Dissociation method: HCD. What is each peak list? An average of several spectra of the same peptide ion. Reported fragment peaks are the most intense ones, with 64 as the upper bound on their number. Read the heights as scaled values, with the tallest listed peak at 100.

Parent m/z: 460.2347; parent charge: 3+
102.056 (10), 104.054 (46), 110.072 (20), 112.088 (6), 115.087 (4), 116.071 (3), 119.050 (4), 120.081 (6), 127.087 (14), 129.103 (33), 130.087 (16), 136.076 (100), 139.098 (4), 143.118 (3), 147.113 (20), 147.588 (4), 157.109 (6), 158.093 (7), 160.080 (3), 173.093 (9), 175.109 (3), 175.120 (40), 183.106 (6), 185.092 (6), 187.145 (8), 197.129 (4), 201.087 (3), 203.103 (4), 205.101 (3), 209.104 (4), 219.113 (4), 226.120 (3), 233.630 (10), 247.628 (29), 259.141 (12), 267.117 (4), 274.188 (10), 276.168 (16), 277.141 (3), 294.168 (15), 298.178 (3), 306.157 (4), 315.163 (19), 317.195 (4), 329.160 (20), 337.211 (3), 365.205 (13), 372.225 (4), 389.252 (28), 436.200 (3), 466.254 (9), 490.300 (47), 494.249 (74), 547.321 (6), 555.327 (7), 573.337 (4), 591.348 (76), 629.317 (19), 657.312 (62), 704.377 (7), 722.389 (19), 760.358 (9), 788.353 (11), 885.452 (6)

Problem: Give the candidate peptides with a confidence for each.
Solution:
1. RHAEYMTTLTR (very strong, 99%)

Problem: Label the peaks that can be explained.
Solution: 102.056: E immonium, 104.054: M immonium, 110.072: H immonium, 112.088: R-NH3 immonium, 136.076: Y immonium, 147.588: b2^2+, 157.109: y1-H2O, 158.093: y1-NH3, 173.093: int(AE-CO), 175.109: int(TT-CO), 175.120: y1, 183.106: b3^2+, 185.092: int(TT-H2O), 201.087: int(AE), 203.103: int(TT), 209.104: int(HA), 247.628: b4^2+, 259.141: y2-NH3, 276.168: y2, 277.141: b2-NH3, 294.168: b2, 329.160: b5^2+, 337.211: a3, 365.205: b3, 372.225: y3-NH3, 389.252: y3, 436.200: b7-H2O^2+, 466.254: a4, 490.300: y4, 494.249: b4, 573.337: y5-H2O, 591.348: y5, 629.317: a5, 657.312: b5, 704.377: y6-H2O, 722.389: y6, 760.358: a6, 788.353: b6, 885.452: y7